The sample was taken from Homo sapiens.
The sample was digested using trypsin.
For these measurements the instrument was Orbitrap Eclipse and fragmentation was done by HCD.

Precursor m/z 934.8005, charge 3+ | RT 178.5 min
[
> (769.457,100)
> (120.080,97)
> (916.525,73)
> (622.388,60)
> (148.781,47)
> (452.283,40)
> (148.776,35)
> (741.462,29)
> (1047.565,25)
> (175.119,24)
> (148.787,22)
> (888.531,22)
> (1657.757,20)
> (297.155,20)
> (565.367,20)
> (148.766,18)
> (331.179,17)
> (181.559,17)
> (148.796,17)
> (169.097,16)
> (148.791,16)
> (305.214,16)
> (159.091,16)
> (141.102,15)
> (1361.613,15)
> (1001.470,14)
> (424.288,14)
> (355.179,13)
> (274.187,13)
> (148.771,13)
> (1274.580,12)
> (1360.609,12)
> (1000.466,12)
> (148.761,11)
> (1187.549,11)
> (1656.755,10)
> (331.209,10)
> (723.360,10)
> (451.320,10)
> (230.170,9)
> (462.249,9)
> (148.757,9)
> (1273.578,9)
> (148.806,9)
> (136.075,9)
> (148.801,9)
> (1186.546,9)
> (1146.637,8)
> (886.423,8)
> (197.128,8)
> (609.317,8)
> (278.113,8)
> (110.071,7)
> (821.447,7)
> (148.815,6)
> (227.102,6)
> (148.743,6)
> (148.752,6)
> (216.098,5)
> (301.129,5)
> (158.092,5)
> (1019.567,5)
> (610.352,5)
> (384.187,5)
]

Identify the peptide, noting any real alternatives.
[+304.2071]-FLGFFMVPAQSSWNYNFMGVR, 99%

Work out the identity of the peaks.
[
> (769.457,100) [b4]
> (120.080,97) [imm. F]
> (916.525,73) [b5]
> (622.388,60) [b3]
> (148.781,47) [?]
> (452.283,40) [b1]
> (148.776,35) [?]
> (741.462,29) [a4]
> (1047.565,25) [b6]
> (175.119,24) [y1]
> (148.787,22) [?]
> (888.531,22) [a5]
> (1657.757,20) [y14+i]
> (297.155,20) [int. PAQ]
> (565.367,20) [b2]
> (148.766,18) [?]
> (331.179,17) [?]
> (181.559,17) [?]
> (148.796,17) [?]
> (169.097,16) [int. PA]
> (148.791,16) [?]
> (305.214,16) [intact tag]
> (159.091,16) [imm. W]
> (141.102,15) [int. PA-CO]
> (1361.613,15) [y11+i]
> (1001.470,14) [y8+i]
> (424.288,14) [a1]
> (355.179,13) [?]
> (274.187,13) [y2]
> (148.771,13) [?]
> (1274.580,12) [y10+i]
> (1360.609,12) [y11]
> (1000.466,12) [y8]
> (148.761,11) [?]
> (1187.549,11) [y9+i]
> (1656.755,10) [y14]
> (331.209,10) [y3]
> (723.360,10) [y6]
> (451.320,10) [?]
> (230.170,9) [?]
> (462.249,9) [y4]
> (148.757,9) [?]
> (1273.578,9) [y10]
> (148.806,9) [?]
> (136.075,9) [imm. Y]
> (148.801,9) [?]
> (1186.546,9) [y9]
> (1146.637,8) [b7]
> (886.423,8) [y7]
> (197.128,8) [int. VP]
> (609.317,8) [y5]
> (278.113,8) [int. NY]
> (110.071,7) [?]
> (821.447,7) [?]
> (148.815,6) [?]
> (227.102,6) [?]
> (148.743,6) [?]
> (148.752,6) [?]
> (216.098,5) [int. QS]
> (301.129,5) [int. WN]
> (158.092,5) [y1-NH3]
> (1019.567,5) [a6]
> (610.352,5) [?]
> (384.187,5) [int. PAQS]
]

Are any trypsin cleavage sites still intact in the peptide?
Zero missed sites.

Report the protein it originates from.
Pre-mRNA-processing-splicing factor 8 (PRPF8, Q6P2Q9), residues 2267 to 2287.

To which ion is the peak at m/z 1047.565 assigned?
The signal at m/z 1047.565 corresponds to b6, namely the first 6 residues (FLGFFM), charge 1+.